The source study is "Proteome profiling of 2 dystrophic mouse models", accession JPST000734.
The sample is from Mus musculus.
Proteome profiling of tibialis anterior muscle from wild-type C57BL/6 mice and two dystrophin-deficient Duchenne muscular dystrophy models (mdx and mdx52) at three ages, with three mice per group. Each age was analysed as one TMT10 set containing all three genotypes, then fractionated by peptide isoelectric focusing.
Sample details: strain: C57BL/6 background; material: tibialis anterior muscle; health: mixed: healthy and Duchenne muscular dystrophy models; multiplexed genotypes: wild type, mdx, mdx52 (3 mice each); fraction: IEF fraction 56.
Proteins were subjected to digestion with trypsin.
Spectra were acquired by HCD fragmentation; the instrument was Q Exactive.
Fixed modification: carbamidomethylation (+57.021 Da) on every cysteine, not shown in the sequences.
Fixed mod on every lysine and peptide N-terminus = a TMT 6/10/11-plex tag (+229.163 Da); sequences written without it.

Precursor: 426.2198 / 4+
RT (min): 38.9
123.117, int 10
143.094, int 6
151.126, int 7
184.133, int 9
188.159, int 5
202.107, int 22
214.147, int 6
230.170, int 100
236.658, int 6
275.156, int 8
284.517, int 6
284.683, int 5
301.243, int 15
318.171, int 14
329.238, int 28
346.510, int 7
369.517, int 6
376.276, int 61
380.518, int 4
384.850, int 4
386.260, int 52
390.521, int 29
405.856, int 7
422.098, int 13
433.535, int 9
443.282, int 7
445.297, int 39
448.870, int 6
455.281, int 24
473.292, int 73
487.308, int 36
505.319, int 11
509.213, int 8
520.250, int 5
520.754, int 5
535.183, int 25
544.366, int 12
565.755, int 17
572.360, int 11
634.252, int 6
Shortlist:
1. VGSVLQEGCEK plus a calcium ion in place of two protons (+37.947 Da), site not determined, 0.90
Source protein: Succinate dehydrogenase [ubiquinone] flavoprotein subunit, mitochondrial (Sdha, Q8K2B3)
Location: 528-538
Neutral mass: 1700.850 Da
Labelled peaks: 376.276 [y1], 505.319 [y2], 509.213 [y6^2+], 565.755 [y7^2+], 329.238 [b1], 386.260 [b2], 473.292 [b3], 572.360 [b4], 487.308 [y2-H2O], 455.281 [b3-H2O], 301.243 [a1], 445.297 [a3], 544.366 [a4], 230.170 [intact tag]